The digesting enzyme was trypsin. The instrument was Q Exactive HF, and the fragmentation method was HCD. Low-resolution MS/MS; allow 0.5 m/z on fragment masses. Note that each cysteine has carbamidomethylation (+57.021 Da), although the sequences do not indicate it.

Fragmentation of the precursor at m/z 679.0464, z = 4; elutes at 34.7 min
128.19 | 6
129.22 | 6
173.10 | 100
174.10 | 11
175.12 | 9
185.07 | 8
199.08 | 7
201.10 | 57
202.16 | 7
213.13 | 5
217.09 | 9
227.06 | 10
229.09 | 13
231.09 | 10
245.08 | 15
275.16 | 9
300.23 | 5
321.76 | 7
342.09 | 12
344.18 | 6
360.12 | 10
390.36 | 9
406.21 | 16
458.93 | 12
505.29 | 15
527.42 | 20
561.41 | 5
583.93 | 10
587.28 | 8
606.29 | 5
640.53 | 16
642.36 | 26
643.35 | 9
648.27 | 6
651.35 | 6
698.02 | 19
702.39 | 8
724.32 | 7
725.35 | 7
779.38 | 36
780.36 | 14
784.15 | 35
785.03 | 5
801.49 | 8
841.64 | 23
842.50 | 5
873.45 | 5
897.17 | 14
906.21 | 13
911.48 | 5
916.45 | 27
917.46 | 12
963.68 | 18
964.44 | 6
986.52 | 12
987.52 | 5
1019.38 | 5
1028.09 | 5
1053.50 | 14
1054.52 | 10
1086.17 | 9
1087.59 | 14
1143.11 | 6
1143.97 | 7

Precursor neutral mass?
2712.156 Da. Working: subtract the proton mass 1.00728 from the m/z, then multiply by 4.

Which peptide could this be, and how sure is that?
1) TVVEDDEDEDGDDLLHHHHVSGSR - confident

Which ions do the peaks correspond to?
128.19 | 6 [none]
129.22 | 6 [none]
173.10 | 100 [a2]
174.10 | 11 [none]
175.12 | 9 [y1]
185.07 | 8 [none]
199.08 | 7 [none]
201.10 | 57 [b2]
202.16 | 7 [none]
213.13 | 5 [none]
217.09 | 9 [none]
227.06 | 10 [none]
229.09 | 13 [none]
231.09 | 10 [none]
245.08 | 15 [y2-NH3]
275.16 | 9 [none]
300.23 | 5 [b3]
321.76 | 7 [y6++]
342.09 | 12 [none]
344.18 | 6 [none]
360.12 | 10 [none]
390.36 | 9 [y7++]
406.21 | 16 [y4]
458.93 | 12 [y8++]
505.29 | 15 [y5]
527.42 | 20 [y9++]
561.41 | 5 [none]
583.93 | 10 [y10++]
587.28 | 8 [none]
606.29 | 5 [none]
640.53 | 16 [y11++]
642.36 | 26 [y6]
643.35 | 9 [y6 iso1]
648.27 | 6 [none]
651.35 | 6 [b12-H2O++]
698.02 | 19 [y12++]
702.39 | 8 [none]
724.32 | 7 [none]
725.35 | 7 [none]
779.38 | 36 [y7]
780.36 | 14 [y7 iso1]
784.15 | 35 [y14++]
785.03 | 5 [none]
801.49 | 8 [none]
841.64 | 23 [y15++]
842.50 | 5 [none]
873.45 | 5 [none]
897.17 | 14 [none]
906.21 | 13 [y16++]
911.48 | 5 [none]
916.45 | 27 [y8]
917.46 | 12 [y8 iso1]
963.68 | 18 [y17++]
964.44 | 6 [none]
986.52 | 12 [none]
987.52 | 5 [none]
1019.38 | 5 [none]
1028.09 | 5 [none]
1053.50 | 14 [y9]
1054.52 | 10 [y9 iso1]
1086.17 | 9 [none]
1087.59 | 14 [none]
1143.11 | 6 [y20++]
1143.97 | 7 [none]

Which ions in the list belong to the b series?
b2 and b3.

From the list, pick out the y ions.
y1, y4, y5, y6, y7, y8, y9, y10, y11, y12, y14, y15, y16, y17 and y20.